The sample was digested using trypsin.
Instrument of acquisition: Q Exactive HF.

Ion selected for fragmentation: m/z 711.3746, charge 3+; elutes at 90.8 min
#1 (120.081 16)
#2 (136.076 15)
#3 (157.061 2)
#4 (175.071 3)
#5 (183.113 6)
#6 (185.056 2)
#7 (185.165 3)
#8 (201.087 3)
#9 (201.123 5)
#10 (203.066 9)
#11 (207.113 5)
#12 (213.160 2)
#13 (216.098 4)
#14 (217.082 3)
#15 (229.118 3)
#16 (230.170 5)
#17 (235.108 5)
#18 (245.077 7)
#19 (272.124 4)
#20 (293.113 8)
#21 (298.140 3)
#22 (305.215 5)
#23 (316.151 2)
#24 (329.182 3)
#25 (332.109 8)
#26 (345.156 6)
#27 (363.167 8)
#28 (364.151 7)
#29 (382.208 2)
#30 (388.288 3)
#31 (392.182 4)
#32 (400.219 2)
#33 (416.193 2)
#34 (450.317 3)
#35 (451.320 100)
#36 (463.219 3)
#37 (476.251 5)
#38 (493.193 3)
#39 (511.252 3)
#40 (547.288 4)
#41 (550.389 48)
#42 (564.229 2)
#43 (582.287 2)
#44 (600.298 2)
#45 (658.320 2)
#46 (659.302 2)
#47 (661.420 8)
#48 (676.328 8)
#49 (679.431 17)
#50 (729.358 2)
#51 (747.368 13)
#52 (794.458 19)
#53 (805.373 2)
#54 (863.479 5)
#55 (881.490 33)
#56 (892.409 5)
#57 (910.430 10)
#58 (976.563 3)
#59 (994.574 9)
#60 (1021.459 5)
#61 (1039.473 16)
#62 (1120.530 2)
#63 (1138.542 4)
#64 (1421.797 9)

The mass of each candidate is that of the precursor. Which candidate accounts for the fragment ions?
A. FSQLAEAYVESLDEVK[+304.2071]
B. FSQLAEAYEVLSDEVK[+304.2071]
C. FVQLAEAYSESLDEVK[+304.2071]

Answer: B
Looking at matched b and y ions, we get 13 for A, 15 for B and 6 for C.

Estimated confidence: near certain, 99%
Annotated peaks:
451.320 → y1
550.389 → y2
679.431 → y3
794.458 → y4
881.490 → y5
994.574 → y6
235.108 → b2
363.167 → b3
476.251 → b4
547.288 → b5
676.328 → b6
747.368 → b7
910.430 → b8
1039.473 → b9
1138.542 → b10
661.420 → y3-H2O
863.479 → y5-H2O
976.563 → y6-H2O
345.156 → b3-H2O
658.320 → b6-H2O
659.302 → b6-NH3
729.358 → b7-H2O
1021.459 → b9-H2O
1120.530 → b10-H2O
207.113 → a2
175.071 → int(SD-CO)
183.113 → int(LS-H2O)
185.056 → int(SD-H2O)
185.165 → int(VL-CO)
201.087 → int(AE)
201.123 → int(LS)
203.066 → int(SD)
213.160 → int(VL)
216.098 → int(SQ)
217.082 → int(DE-CO)
229.118 → int(EV)
245.077 → int(DE)
272.124 → int(AEA)
293.113 → int(YE)
298.140 → int(LSD-H2O)
316.151 → int(LSD)
329.182 → int(SQL)
332.109 → int(SDE)
364.151 → int(EAY)
392.182 → int(YEV)
400.219 → int(SQLA)
463.219 → int(AYEV)
493.193 → int(EAYE)
120.081 → immonium F
136.076 → immonium Y
305.215 → cleaved tag